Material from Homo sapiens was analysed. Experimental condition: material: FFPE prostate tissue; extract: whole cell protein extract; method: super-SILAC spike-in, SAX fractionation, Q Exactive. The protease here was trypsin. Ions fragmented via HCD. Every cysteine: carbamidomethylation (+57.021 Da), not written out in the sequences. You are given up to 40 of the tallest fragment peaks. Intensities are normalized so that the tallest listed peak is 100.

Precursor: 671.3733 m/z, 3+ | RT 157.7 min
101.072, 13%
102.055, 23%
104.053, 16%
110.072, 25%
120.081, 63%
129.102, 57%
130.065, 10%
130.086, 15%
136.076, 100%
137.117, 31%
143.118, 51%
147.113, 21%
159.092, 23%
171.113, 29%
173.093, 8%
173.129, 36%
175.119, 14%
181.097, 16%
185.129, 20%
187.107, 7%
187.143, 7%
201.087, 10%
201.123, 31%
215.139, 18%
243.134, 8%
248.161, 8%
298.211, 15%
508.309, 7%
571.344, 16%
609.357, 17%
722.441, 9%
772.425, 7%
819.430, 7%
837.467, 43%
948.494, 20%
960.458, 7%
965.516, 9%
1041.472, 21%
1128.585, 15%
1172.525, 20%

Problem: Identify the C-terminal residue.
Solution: K, lysine.

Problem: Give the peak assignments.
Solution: 101.07 [imm Q] | 102.06 [imm E] | 120.08 [imm F] | 129.10 [y1-H2O] | 130.09 [y1-NH3] | 136.08 [imm Y] | 147.11 [y1] | 173.09 [int. AE-CO] | 173.13 [a2] | 185.13 [int. LA] | 187.14 [int. LT-CO] | 201.09 [int. AE] | 201.12 [b2] | 215.14 [int. LT] | 243.13 [int. EL] | 248.16 [y2] | 298.21 [int. LLA] | 508.31 [y4] | 571.34 [b5] | 609.36 [y5] | 722.44 [y6] | 837.47 [y7] | 948.49 [y8-NH3] | 965.52 [y8] | 1128.59 [y9]

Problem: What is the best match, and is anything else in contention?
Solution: LSKELLAEYQDLTFLTK
Est. probability: 0.99

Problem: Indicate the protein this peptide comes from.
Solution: Calcium and integrin-binding protein 1 (CIB1, Q99828), residues 8 to 24.

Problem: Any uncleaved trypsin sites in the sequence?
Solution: The count is 1, after K3.